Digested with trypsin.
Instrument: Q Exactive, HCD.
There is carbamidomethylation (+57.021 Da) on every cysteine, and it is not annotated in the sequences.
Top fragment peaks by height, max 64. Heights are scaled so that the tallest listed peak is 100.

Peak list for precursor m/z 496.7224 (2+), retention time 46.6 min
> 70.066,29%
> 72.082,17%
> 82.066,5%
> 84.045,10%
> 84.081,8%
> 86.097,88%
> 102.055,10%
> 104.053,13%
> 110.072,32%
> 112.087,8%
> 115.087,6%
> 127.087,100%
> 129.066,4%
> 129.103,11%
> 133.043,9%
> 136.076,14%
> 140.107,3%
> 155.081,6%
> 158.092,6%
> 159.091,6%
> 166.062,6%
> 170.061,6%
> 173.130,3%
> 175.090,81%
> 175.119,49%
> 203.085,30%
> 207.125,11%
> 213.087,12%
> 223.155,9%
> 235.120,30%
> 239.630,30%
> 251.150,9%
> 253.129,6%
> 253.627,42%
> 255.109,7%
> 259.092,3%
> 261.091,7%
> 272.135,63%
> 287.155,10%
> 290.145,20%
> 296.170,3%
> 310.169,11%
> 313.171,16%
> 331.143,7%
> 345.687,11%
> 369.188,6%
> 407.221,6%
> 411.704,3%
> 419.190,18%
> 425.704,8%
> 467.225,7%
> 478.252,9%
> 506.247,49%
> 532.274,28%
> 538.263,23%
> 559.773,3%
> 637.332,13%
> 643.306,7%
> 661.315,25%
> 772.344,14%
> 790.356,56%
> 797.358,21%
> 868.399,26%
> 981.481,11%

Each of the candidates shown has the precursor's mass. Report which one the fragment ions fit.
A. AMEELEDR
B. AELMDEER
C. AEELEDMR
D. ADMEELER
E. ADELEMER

A; AMEELEDR. How many b and y ions match? 7 for A, 1 for B, 1 for C, 1 for D and 1 for E.

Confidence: 0.99
Identified fragments:
immonium E-H2O	84.045
immonium L/I	86.097
immonium E	102.055
immonium M	104.053
immonium R-NH3	112.087
y1-NH3	158.092
a2	175.090
y1	175.119
b2	203.085
int EE	259.092
int ME	261.091
y2-H2O	272.135
y2	290.145
y3	419.190
y4	532.274
y5-H2O	643.306
y5	661.315
y6-H2O	772.344
y6	790.356